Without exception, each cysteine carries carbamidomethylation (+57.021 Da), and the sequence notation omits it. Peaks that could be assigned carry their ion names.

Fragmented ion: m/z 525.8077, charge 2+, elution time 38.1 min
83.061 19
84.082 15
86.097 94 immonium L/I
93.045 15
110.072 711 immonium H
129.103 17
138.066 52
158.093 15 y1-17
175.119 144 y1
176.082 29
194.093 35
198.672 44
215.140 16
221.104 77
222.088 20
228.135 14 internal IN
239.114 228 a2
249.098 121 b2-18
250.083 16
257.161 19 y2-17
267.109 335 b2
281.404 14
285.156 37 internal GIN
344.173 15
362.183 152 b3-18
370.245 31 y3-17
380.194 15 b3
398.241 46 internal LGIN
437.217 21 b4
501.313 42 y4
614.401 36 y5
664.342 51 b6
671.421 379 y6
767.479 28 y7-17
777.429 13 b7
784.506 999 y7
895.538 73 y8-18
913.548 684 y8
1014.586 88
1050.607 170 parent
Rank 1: HELGINLVR
ID confidence: firm, 99%
Modifications: none; Calculated mass: 1049.5982 Da; Intensity explained: 90%; From protein: Beta-galactosidase (lacZ, A0A0B7GXG2); Neutral mass: 1049.601 Da

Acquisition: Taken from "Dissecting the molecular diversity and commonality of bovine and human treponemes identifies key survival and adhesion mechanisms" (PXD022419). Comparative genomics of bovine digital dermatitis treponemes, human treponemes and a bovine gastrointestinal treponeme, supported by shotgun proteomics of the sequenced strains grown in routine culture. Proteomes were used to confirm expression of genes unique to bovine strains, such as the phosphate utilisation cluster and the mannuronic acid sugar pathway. Recorded for this sample: organism: Treponema phagedenis; material: cell pellet. Proteolytic enzyme: trypsin. Instrument | Q Exactive.